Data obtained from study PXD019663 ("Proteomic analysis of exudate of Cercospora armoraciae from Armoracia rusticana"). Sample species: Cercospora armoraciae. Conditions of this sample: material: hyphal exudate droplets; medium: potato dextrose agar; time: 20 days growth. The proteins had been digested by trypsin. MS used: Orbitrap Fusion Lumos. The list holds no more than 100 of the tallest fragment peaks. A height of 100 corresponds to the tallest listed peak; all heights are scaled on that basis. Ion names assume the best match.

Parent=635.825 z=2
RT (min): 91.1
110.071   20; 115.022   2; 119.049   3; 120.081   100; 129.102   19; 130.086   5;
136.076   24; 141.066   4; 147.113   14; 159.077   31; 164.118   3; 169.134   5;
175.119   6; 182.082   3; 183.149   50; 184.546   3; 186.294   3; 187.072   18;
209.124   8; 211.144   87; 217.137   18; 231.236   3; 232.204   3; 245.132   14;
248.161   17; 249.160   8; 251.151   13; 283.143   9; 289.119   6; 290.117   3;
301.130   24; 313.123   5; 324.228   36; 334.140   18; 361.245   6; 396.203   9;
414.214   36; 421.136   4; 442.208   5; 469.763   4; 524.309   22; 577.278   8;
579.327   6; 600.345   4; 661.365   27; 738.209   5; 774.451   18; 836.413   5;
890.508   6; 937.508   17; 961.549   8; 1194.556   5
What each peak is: 110.071 = imm H | 120.081 = imm F | 129.102 = y1-H2O | 130.086 = y1-NH3 | 136.076 = imm Y | 147.113 = y1 | 159.077 = a2 | 187.072 = b2 | 248.161 = y2 | 251.151 = internal IH | 301.130 = internal HY | 334.140 = b3 | 361.245 = y3 | 414.214 = internal YIH | 524.309 = y4 | 577.278 = internal YIHY | 661.365 = y5 | 774.451 = y6 | 937.508 = y7
Proposed peptide: DAFYIHYLTK
Confidence: 99%
Intensity explained: 56%
Backbone bonds with an ion: 8 of 9